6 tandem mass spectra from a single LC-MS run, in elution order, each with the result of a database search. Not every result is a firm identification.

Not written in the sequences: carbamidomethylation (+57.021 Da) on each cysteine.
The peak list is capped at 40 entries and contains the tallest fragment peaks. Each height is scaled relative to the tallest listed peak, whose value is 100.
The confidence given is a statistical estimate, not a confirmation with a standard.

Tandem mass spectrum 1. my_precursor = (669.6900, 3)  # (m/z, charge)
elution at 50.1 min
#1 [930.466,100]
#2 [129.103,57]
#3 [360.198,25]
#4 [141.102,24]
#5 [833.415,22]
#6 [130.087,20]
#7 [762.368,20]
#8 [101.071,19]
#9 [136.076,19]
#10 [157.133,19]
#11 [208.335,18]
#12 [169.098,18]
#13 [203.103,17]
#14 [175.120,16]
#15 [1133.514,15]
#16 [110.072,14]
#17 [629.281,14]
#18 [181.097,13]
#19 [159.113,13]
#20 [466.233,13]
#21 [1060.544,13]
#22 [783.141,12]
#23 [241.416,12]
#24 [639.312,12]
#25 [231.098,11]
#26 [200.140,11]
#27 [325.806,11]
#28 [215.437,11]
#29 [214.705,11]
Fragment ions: {"101.07": "immonium Q", "136.08": "immonium Y", "175.12": "y1", "203.10": "a2", "231.10": "b2", "360.20": "y3", "762.37": "y7", "833.42": "y8", "930.47": "y9"}
ID: TEYKVTLQIPASSLDANR picked at isotope +1 [0.85]
PTMs: none
Share of listed intensity explained: 43%
Residues whose order the peaks leave open: T1-E2, Y3-I9, S12-D15, A16-N17

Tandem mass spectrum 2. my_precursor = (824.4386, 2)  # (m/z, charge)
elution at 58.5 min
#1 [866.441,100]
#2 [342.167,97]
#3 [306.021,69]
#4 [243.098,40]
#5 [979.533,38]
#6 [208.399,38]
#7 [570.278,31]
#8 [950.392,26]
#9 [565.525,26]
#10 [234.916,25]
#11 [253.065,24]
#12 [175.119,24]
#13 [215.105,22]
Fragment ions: {"175.12": "y1", "215.11": "a2", "243.10": "b2", "342.17": "b3", "570.28": "b5", "866.44": "y7", "979.53": "y8"}
ID: [+42.0106]-EAVLDVIPTDIHQR [0.40]

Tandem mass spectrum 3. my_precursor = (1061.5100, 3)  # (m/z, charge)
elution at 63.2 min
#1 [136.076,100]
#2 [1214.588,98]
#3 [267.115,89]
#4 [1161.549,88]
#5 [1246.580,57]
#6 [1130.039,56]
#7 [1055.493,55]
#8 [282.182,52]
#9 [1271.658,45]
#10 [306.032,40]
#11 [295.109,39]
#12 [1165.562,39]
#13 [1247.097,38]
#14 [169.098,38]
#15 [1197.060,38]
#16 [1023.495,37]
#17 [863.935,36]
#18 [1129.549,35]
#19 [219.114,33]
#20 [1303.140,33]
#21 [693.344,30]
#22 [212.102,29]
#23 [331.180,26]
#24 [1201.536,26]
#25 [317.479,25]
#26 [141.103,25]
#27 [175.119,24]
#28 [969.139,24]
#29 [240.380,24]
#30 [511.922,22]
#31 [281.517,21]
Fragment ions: {"136.08": "immonium Y", "141.10": "internal-PA-CO", "169.10": "internal-PA", "175.12": "y1", "212.10": "internal-NP", "267.12": "a2", "282.18": "internal-PAI", "295.11": "b2", "1023.50": "y19-CH4SO 2+", "1055.49": "y19 2+", "1129.55": "b11", "1161.55": "y21 2+", "1197.06": "y22 2+", "1214.59": "y23-CH4SO 2+", "1246.58": "y23 2+", "1303.14": "y24 2+"}
ID: YMNPAIVAPDGFDIIDM[+15.9949]TAGGQINSDQRR picked at isotope +1 [0.80]; else YMN[+0.9840]PAIVAPDGFDIIDM[+15.9949]TAGGQINSDQRR [0.05]
The 1 Da shift has two readings: isotope or deamidation.

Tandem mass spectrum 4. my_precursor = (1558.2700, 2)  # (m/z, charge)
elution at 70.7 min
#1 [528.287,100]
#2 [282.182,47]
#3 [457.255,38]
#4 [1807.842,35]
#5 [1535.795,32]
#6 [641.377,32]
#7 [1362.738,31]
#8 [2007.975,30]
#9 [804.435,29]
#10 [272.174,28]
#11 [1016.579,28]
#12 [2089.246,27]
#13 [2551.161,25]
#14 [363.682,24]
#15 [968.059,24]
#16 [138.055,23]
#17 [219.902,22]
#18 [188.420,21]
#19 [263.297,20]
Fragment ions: {"272.17": "y2", "282.18": "internal-PLA", "457.26": "y4", "528.29": "y5", "641.38": "y6", "804.44": "y7", "1016.58": "y9"}
ID: NEPLASYLGYTVNSATASSGDVLYIAGQPR picked at isotope +1 [0.30]; else NEPLASYLGYTVN[+0.9840]SATASSGDVLYIAGQPR [0.20]; else N[+0.9840]EPLASYLGYTVNSATASSGDVLYIAGQPR [0.10]
The 1 Da shift has two readings: isotope or deamidation.

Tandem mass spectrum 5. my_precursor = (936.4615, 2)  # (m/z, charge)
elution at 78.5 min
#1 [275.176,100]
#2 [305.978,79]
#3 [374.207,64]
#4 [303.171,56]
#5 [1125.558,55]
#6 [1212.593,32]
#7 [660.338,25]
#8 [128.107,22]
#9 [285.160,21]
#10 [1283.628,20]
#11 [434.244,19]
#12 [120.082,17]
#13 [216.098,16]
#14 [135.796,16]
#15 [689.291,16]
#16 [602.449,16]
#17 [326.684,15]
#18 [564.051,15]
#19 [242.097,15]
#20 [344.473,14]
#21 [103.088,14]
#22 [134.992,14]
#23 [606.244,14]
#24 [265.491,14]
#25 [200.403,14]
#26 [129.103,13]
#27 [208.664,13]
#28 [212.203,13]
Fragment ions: {"120.08": "immonium F", "128.11": "a1", "129.10": "y1-H2O", "216.10": "internal-SQ", "275.18": "a2", "285.16": "b2-H2O", "303.17": "b2", "374.21": "b3", "434.24": "y4", "660.34": "b6", "1125.56": "y11", "1212.59": "y12", "1283.63": "y13"}
ID: [+42.0106]-IFASQASGFSDALTGMVK [0.40]

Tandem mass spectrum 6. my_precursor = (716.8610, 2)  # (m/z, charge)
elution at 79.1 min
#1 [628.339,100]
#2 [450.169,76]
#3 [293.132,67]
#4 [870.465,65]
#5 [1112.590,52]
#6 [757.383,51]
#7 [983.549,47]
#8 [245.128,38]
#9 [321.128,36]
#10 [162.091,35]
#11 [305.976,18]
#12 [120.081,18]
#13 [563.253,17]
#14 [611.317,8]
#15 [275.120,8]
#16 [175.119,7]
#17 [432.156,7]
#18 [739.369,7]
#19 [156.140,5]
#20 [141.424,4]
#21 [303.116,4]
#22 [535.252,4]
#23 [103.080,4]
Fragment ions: {"120.08": "immonium F", "162.09": "a1", "175.12": "y1", "293.13": "a2", "303.12": "b2-H2O", "321.13": "b2", "432.16": "b3-H2O", "450.17": "b3", "563.25": "b4", "611.32": "y5-NH3", "628.34": "y5", "739.37": "y6-H2O", "757.38": "y6", "870.47": "y7", "983.55": "y8", "1112.59": "y9"}
ID: [+42.0106]-FMELLEPLNER [0.85]
PTMs: acetylation on the N-terminus
Share of listed intensity explained: 88%
Residues whose order the peaks leave open: F1-M2, P7-E10

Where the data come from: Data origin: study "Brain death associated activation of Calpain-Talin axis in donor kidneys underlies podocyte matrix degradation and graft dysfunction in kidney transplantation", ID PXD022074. The sample derives from Homo sapiens. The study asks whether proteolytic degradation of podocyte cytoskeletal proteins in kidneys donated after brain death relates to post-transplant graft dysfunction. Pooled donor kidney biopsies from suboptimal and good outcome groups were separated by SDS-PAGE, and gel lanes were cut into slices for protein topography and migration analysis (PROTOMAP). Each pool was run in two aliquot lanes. Experimental condition: run type: fraction series; material: kidney cortex biopsy, pooled; fraction: gel slice 05. Digestion: trypsin. The instrument was Q Exactive HF.